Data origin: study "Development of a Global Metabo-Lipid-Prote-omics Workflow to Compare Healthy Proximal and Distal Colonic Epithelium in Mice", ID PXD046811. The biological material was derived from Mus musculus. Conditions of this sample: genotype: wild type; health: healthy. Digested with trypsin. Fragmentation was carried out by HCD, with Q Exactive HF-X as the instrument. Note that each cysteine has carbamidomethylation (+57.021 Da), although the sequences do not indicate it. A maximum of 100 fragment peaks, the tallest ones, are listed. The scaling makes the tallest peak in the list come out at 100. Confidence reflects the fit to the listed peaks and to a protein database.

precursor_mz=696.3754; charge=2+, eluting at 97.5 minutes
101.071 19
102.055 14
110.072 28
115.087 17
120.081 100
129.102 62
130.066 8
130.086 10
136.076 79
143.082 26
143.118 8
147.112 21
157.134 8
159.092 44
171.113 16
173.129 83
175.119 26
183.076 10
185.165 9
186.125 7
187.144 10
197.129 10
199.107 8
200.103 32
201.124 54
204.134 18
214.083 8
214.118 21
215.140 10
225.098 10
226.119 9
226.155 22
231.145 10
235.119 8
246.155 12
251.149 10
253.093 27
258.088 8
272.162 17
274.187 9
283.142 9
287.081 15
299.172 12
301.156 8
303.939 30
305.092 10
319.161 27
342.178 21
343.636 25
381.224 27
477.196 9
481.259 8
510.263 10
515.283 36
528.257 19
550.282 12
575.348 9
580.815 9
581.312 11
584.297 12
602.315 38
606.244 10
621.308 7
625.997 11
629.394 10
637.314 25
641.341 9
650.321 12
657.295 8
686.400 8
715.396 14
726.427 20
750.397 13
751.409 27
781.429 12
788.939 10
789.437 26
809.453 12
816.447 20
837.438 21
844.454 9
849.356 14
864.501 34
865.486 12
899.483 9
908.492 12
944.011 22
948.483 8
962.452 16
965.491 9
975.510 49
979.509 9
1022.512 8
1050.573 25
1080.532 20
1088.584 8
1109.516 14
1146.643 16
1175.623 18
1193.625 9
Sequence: [Carbamyl]-VAQWLIQEPHK
Confidence in the match: 0.80
Annotated peaks: y1 at 147.112, y3 at 381.224, y4 at 510.263, y6 at 751.409, y7 at 864.501, y8 at 1050.573, b1 at 143.082, b2 at 214.118, b3 at 342.178, b4 at 528.257, b5 at 641.341, y1-H2O at 129.102, y1-NH3 at 130.086, y9-H2O^2 at 580.815, y9-NH3^2 at 581.312, a1 at 115.087, a2 at 186.125, imm(Q) at 101.071, imm(E) at 102.055, imm(H) at 110.072, imm(W) at 159.092